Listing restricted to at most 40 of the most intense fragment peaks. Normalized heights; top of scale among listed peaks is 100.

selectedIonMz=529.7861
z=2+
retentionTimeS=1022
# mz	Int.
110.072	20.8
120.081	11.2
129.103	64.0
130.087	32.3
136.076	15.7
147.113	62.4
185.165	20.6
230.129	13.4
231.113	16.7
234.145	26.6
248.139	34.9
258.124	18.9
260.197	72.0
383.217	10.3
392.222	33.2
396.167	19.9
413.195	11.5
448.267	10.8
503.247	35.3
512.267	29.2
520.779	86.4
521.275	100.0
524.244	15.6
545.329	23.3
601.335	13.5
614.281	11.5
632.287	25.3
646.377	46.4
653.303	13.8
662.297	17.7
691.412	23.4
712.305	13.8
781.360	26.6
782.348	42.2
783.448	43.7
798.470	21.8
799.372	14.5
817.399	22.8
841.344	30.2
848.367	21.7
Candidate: QFHTGVEIK
Assignment confidence: firm
Modified residues: none; Theoretical neutral mass: 1057.5556 Da; Precursor mass error: +1.9 ppm; Matched intensity: 63%; Bond coverage: 5 of 8; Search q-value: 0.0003; From protein: Protein argonaute-3 (AGO3, Q9H9G7); Protein's organism: Homo sapiens; Measured neutral mass: 1057.558 Da; Order not fixed by the main ion series: Q1-F2, G5-E7
Interpreted peaks:
147.113  y1
260.197  y2
545.329  y5
646.377  y6
392.222  y7++
413.195  b3
799.372  b7
129.103  y1-H2O
130.087  y1-NH3
383.217  y7-H2O++
258.124  b2-H2O
396.167  b3-NH3
653.303  b6-NH3
781.360  b7-H2O
782.348  b7-NH3
248.139  a2
520.779  precursor-H2O++
521.275  precursor-NH3++
110.072  H immonium
120.081  F immonium

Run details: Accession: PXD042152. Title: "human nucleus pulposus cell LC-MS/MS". Sample origin: Homo sapiens. Sample details: material: nucleus pulposus cells; treatment: antibody immunoprecipitation; extract: co-immunoprecipitate, SDS-PAGE in-gel digest. Proteins were digested with trypsin. Run on Q Exactive, fragmented with HCD.